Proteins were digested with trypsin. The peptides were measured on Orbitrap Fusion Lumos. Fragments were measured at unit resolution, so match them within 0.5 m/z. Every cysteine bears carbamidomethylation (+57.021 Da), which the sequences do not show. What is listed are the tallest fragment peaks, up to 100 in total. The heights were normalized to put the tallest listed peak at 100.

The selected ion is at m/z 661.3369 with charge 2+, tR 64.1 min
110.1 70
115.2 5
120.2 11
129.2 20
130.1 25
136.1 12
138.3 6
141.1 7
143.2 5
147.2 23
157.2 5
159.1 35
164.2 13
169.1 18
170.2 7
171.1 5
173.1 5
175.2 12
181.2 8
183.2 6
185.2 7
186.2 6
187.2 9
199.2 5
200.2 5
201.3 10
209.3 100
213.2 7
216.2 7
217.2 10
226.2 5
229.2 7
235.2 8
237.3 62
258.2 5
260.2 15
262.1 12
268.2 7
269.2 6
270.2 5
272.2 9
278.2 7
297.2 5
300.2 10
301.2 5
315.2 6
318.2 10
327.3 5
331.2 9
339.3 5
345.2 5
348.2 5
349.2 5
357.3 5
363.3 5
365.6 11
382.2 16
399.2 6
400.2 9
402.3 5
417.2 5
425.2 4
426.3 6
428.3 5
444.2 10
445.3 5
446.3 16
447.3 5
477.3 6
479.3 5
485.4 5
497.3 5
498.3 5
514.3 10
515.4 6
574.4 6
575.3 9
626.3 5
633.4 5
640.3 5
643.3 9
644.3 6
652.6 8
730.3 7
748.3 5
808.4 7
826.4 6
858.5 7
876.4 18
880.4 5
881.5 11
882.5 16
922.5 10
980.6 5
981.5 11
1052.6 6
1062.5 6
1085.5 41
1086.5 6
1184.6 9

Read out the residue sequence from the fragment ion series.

With m/z 661.3369 and charge 2+, the precursor has a neutral mass of 1320.659 Da.

The y series is read from the C-terminus and starts from water plus a proton (19.018):
y1 147.2: +128.2 = K/Q
y2 260.2: +113.0 = L/I
y3 446.3: +186.1 = W
y4 574.4: +128.1 = K/Q
y6 808.4: +234.0 = a gap that fits A + Y, or F + S, or H + P, or M(+15.99) + S (order open)
y7 922.5: +114.1 = N
y8 1085.5: +163.0 = Y
y9 1184.6: +99.1 = V
Going from the last y ion to the whole peptide (MH+): 137.1 = H

b series, read from the N-terminus, beginning at a proton (1.007):
b2 237.3: +236.3 = a gap that fits H + V (order open)
b3 400.2: +162.9 = Y
b4 514.3: +114.1 = N
b6 748.3: +234.0 = a gap that fits A + Y, or F + S, or H + P, or M(+15.99) + S (order open)
b7 876.4: +128.1 = K/Q
b8 1062.5: +186.1 = W
MH+ less water exceeds the last b ion by 241.2, corresponding to a gap that fits K/Q + L/I (order open)

From these steps alone: HVYN{234.0}(K/Q)WL(K/Q). L is written for L/I.

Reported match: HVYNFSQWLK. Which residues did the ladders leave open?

FS weighs 234.100, for the gap of 234.0.
Calculated mass 1320.662 Da; observed 1320.659 Da.

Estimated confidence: 0.99
Annotated peaks: a2 209.3 | b2 237.3 | y8 1085.5 | W immonium 159.1 | y1-NH3 130.1 | y1 147.2 | y1-H2O 129.2 | b7 876.4 | y3 446.3 | b3-H2O 382.2 | y2 260.2 | Y immonium 136.1 | F immonium 120.2 | y7 922.5 | b4 514.3 | b3 400.2 | y9 1184.6 | b5-H2O 643.3 | y5++ or b5++ 331.2 | b7-H2O 858.5 | y6 808.4 | b6-H2O 730.3 | y8 iso1 1086.5 | y4 574.4 | b8 1062.5 | b6 748.3 | y3 iso1 447.3 | b4-NH3 497.3 | y3-H2O 428.3 | a5 633.4